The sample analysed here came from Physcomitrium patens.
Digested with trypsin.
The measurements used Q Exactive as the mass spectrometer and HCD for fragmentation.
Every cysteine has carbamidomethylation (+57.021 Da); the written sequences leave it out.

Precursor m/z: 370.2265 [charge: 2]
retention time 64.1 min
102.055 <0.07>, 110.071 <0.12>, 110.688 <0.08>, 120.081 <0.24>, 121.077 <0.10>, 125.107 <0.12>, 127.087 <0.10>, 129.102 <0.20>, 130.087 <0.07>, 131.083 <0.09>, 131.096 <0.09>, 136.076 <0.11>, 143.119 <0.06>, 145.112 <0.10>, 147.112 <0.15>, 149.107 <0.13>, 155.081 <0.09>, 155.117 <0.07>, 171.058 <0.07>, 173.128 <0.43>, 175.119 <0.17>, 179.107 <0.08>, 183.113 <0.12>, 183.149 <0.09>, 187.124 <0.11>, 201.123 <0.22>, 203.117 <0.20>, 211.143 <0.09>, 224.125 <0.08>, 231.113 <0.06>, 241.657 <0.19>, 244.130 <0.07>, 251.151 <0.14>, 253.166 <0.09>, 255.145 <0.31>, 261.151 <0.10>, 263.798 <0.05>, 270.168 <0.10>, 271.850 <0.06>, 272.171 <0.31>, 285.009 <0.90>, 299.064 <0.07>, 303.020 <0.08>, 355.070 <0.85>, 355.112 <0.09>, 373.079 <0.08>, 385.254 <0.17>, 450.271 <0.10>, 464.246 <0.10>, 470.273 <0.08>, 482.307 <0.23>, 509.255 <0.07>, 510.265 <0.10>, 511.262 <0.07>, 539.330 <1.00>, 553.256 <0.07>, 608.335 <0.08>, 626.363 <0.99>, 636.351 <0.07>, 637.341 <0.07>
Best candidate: LSGPLPR, uncertain, 50%; alternatively LSGPIPR, uncertain, 50%
Mass alone cannot separate the I and L versions.
Peak assignments (best match):
ion	m/z
int GP-CO	127.087
int GP	155.081
a2+	173.128
y1+	175.119
b2-H2O+	183.113
int PL-CO	183.149
b2+	201.123
int PL	211.143
y4++	241.657
y2-NH3+	255.145
y5++	270.168
y2+	272.171
y3+	385.254
b5-H2O+	450.271
y4+	482.307
y5+	539.330
y6+	626.363